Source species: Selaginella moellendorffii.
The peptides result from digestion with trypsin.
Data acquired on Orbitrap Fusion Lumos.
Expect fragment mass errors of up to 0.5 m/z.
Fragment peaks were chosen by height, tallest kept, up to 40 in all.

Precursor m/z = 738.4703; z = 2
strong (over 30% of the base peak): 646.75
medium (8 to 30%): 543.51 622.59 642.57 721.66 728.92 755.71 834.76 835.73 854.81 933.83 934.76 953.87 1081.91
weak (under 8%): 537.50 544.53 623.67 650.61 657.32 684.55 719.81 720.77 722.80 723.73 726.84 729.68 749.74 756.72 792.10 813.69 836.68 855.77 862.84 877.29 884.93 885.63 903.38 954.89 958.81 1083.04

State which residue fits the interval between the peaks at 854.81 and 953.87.
Between the peaks lies a gap of 99.06, matching valine (V), for which the residue mass is 99.07.

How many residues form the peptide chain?
The peptide is 13 residues long.

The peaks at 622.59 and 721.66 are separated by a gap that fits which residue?
Observed 99.07, residue mass 99.07, matched to valine (V).

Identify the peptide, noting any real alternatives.
LAPIQVVIVPIWK
Posterior probability: 0.99

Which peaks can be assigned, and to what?
543.51 → y4
642.57 → y5
755.71 → y6
854.81 → y7
953.87 → y8
1081.91 → y9
646.75 → y11^2+
622.59 → b6
721.66 → b7
834.76 → b8
933.83 → b9
544.53 → y4 isotope
623.67 → b6 isotope
722.80 → b7 isotope
756.72 → y6 isotope
855.77 → y7 isotope
934.76 → b9 isotope
954.89 → y8 isotope
1083.04 → y9 isotope

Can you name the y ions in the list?
y4, y5, y6, y7, y8, y9 and y11.

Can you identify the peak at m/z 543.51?
The ion y4 accounts for m/z 543.51: the last 4 residues (PIWK), charge 1+.

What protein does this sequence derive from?
proline--tRNA ligase (SELMODRAFT_132981, D8T6D3), residues 330 to 342; it is shared, with other genes numbering 1.